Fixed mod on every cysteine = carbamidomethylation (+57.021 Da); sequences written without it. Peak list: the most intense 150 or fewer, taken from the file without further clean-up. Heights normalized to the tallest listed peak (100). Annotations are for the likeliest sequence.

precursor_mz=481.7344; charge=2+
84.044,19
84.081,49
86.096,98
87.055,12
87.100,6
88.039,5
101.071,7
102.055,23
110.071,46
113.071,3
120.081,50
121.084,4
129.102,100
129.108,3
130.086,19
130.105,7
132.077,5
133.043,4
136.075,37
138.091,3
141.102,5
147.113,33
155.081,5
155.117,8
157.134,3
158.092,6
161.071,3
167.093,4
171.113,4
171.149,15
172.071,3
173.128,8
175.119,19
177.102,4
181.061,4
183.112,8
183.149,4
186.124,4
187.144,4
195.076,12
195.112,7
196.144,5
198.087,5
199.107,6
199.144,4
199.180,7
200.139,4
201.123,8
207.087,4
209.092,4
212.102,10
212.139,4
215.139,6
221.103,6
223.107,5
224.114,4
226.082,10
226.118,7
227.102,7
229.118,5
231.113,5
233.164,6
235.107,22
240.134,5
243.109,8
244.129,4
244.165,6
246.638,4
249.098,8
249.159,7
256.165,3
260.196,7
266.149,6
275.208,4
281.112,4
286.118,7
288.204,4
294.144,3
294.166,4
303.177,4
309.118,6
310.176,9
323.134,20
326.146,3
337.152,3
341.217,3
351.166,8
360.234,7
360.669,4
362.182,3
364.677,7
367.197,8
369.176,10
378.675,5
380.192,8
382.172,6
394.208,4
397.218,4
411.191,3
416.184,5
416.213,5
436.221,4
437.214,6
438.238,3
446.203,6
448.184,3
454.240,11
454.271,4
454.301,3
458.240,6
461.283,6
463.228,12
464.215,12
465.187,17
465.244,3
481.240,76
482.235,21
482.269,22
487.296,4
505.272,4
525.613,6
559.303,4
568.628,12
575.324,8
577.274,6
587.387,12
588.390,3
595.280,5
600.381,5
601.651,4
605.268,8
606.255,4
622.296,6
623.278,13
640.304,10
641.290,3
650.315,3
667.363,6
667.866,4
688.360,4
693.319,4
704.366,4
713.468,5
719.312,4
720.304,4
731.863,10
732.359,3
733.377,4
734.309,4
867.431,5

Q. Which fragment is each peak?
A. immonium K-NH3 (84.081); immonium D (88.039); immonium F (120.081); immonium F M+1 (121.084); y1-H2O (129.102); y1-NH3 (130.086); y1-H2O M+1 (130.105); immonium Y (136.075); y1 (147.113); y2 (310.176); y3 (367.197); b3-H2O (463.228); b3-NH3 (464.215); y4-NH3 (465.187)

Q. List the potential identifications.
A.
#1 [+42.0106]-YKFDGYK (99%)